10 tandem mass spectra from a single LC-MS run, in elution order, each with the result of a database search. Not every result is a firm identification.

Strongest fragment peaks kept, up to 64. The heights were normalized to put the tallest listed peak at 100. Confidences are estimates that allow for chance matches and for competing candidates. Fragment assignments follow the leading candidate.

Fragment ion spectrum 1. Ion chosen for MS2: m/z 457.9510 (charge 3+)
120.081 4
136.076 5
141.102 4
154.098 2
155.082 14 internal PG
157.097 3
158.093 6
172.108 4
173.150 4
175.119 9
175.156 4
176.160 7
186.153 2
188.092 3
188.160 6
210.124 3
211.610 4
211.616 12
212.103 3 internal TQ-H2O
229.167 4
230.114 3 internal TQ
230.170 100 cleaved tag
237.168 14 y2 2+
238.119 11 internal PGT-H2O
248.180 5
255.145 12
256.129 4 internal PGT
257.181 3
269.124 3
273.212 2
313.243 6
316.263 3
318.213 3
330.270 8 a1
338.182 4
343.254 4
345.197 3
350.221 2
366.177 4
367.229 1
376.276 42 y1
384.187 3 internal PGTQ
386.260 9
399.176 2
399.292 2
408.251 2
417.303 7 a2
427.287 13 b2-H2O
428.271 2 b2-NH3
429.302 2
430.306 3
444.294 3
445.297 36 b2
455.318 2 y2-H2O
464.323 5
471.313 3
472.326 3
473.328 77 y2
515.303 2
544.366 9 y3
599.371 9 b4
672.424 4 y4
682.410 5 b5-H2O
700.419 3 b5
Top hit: K[TMT6plex]SPGTQAPK[TMT6plex]
Estimated confidence: fairly confident
Competing matches: [TMT6plex]-KSPGTQAPK[TMT6plex] (doubtful)
From protein: Nucleolar and coiled-body phosphoprotein 1 (Nolc1, E9Q5C9)

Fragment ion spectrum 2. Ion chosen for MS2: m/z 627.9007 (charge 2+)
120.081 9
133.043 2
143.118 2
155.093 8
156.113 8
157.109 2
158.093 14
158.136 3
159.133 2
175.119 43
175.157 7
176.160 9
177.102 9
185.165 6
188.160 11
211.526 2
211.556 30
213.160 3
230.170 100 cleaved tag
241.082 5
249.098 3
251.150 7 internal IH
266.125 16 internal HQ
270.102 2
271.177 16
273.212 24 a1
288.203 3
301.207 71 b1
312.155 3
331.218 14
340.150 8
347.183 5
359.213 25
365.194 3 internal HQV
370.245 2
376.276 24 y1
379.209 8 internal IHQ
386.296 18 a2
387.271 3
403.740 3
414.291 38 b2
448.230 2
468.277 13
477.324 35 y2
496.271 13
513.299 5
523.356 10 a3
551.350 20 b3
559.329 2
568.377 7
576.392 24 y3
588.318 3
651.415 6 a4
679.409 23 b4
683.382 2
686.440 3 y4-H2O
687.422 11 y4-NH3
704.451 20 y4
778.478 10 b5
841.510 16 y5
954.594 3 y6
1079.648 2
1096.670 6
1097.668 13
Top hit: [TMT6plex]-AIHQVTK[TMT6plex]
Estimated confidence: confident
Competing matches: none in contention
From protein: Aspartate aminotransferase, mitochondrial (Got2, P05202) | Specificity: one end was not made by the enzyme

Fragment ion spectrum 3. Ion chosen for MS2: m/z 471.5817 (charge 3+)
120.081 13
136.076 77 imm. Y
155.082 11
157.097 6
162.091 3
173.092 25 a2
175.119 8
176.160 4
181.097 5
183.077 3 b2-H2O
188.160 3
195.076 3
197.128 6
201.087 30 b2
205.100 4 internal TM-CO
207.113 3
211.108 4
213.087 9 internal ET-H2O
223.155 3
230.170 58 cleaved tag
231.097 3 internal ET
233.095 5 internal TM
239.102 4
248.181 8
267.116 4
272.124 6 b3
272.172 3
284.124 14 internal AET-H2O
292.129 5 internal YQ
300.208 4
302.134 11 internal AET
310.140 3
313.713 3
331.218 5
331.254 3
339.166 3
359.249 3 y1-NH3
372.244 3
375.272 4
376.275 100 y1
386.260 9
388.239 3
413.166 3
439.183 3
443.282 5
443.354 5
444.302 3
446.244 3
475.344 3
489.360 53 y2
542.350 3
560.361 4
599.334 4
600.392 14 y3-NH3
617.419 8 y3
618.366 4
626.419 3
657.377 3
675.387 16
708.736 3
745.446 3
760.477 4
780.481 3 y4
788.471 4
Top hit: AEAETMYQIK[TMT6plex]
Estimated confidence: confident
Competing matches: none in contention
From protein: Keratin, type II cytoskeletal 8 (Krt8, P11679)

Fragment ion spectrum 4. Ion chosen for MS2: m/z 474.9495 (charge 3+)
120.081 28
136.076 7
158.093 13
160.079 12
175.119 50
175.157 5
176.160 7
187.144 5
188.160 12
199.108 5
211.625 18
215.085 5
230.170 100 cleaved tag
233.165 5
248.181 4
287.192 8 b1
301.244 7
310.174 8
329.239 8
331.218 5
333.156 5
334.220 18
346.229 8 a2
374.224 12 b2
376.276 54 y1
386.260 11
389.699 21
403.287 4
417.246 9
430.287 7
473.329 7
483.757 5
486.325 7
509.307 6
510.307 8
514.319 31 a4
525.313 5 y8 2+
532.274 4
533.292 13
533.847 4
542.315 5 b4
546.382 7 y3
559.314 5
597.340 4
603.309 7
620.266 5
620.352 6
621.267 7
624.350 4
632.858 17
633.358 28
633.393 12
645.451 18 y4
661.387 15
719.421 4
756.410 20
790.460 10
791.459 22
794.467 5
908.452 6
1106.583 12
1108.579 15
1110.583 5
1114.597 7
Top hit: [TMT6plex]-GSPAVDVAVK[TMT6plex] plus a sodium ion in place of a proton (+21.982 Da), site not determined
Estimated confidence: tentative
Competing matches: none in contention

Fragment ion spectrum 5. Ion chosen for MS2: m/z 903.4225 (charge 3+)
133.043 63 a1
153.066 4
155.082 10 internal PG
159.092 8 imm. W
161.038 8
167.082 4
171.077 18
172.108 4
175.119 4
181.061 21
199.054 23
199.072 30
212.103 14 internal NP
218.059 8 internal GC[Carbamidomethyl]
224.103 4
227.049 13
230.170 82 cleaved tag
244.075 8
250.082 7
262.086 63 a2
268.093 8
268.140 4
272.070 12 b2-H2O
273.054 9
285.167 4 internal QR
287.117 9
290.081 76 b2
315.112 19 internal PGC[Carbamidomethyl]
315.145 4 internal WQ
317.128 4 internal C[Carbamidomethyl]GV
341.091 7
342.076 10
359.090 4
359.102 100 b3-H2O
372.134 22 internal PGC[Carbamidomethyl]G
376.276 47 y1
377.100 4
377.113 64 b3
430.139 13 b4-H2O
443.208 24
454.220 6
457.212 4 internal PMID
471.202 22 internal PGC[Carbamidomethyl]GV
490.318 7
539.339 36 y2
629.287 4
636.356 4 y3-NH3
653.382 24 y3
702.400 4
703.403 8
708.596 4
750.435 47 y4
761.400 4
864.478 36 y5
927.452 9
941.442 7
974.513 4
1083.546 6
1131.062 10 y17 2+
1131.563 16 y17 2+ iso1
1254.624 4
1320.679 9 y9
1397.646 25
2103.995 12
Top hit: C[Carbamidomethyl]ESAPGC[Carbamidomethyl]GVWQRPMIDNPNYK[TMT6plex]
Estimated confidence: fairly confident
Competing matches: none in contention
From protein: Calnexin (Canx, P35564)

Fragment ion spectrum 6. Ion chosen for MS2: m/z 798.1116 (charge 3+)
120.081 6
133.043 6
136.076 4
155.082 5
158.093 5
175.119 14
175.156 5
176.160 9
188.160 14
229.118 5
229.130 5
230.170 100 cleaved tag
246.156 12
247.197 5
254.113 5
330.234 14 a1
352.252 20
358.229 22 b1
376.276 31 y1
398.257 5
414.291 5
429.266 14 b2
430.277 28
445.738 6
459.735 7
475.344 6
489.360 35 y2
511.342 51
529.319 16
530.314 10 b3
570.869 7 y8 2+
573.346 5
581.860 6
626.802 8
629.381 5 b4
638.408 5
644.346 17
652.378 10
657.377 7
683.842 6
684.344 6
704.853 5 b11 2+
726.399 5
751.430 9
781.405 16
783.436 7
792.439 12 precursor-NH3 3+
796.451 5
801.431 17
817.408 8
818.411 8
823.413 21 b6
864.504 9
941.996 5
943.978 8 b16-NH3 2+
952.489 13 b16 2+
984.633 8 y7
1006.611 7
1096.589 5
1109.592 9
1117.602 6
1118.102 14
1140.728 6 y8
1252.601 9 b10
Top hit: [TMT6plex]-QATVGDVNTDRPGLLDLK[TMT6plex] plus a sodium ion in place of a proton (+21.982 Da), site not determined
Estimated confidence: fairly confident
Competing matches: none in contention
From protein: Acyl-CoA-binding protein (Dbi, P31786)

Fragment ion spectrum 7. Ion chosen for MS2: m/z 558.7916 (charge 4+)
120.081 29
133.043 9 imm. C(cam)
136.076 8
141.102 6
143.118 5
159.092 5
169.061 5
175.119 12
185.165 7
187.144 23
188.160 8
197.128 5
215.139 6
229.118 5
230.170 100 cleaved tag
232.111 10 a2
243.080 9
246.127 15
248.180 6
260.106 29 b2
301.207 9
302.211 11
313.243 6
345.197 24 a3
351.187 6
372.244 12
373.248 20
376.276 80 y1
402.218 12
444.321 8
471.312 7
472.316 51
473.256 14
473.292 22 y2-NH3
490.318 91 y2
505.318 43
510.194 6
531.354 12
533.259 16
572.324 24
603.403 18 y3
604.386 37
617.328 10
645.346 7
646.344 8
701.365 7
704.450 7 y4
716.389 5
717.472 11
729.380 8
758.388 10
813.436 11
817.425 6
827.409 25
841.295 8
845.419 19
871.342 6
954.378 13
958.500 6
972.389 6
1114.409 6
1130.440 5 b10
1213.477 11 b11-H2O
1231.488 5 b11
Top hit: VC[Carbamidomethyl]IDSEHSSDTLLATLNK[TMT6plex]
Estimated confidence: fairly confident
Competing matches: none in contention
From protein: Copper transport protein ATOX1 (Atox1, O08997)

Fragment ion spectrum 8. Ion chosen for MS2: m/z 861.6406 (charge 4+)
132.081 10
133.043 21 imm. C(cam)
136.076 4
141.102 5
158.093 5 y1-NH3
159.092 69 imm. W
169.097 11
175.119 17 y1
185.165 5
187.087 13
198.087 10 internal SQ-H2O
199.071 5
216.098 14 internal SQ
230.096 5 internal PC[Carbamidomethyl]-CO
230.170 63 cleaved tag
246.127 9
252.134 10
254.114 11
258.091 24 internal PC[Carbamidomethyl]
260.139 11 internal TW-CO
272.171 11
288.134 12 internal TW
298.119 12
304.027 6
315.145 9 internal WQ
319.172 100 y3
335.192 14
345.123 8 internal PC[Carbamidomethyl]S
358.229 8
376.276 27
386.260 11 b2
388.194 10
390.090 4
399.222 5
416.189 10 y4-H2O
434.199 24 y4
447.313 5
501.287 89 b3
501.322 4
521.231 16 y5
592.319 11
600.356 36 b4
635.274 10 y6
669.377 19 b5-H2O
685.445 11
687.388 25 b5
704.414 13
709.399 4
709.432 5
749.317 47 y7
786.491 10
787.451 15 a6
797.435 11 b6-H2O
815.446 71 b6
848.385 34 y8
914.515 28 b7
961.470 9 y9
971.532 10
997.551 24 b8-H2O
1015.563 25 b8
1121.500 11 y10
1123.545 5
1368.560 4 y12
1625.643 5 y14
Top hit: [TMT6plex]-GVDVSQVTWQSQGDTPC[Carbamidomethyl]SC[Carbamidomethyl]C[Carbamidomethyl]IVNNSN[Deamidated]GSR via the M+1 peak
Estimated confidence: fairly confident
Competing matches: none in contention
From protein: Ketohexokinase (Khk, P97328)

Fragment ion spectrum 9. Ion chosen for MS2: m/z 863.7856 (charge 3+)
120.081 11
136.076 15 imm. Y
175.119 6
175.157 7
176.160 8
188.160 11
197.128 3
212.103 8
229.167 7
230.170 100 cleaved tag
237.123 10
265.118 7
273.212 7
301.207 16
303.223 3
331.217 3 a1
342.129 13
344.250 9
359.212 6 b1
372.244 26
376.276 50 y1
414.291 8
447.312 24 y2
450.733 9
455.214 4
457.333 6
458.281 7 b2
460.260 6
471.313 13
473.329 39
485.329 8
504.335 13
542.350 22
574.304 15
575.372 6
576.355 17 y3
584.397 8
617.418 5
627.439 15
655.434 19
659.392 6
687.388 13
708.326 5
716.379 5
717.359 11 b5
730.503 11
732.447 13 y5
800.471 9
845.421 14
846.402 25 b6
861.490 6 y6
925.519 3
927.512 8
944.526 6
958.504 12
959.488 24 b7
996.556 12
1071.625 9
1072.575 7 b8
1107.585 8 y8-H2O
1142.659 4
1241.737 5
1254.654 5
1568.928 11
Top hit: [TMT6plex]-EVSGN[Deamidated]ELIQTYTYEGVEAK[TMT6plex]
Estimated confidence: fairly confident
Competing matches: none in contention
From protein: Fatty acid-binding protein, intestinal (Fabp2, P55050)

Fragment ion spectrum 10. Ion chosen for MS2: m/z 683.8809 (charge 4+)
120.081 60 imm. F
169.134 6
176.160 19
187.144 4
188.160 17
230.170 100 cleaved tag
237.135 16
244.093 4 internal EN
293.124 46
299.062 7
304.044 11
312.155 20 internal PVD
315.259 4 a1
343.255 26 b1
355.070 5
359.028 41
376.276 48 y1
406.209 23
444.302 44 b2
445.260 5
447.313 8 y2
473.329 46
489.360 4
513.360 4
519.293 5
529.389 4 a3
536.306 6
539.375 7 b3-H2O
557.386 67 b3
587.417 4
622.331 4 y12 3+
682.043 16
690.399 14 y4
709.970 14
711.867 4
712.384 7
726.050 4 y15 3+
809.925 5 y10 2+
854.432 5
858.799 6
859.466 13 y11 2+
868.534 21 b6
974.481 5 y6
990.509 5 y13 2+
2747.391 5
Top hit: [TMT6plex]-ITLPVDFVTADK[TMT6plex]FDENAK[TMT6plex] and a sodium ion in place of a proton (+21.982 Da), position not fixed by the fragments
Estimated confidence: fairly confident
Competing matches: none in contention
From protein: Phosphoglycerate kinase 1 (Pgk1, P09411)

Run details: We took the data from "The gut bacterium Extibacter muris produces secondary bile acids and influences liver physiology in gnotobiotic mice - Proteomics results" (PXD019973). Taxonomy: Mus musculus. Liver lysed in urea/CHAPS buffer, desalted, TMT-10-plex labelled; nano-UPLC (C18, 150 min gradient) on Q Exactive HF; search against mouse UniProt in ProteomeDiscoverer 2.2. Experimental condition: material: liver. Proteins were cut into peptides with trypsin. Mass spectrometer used: Q Exactive HF.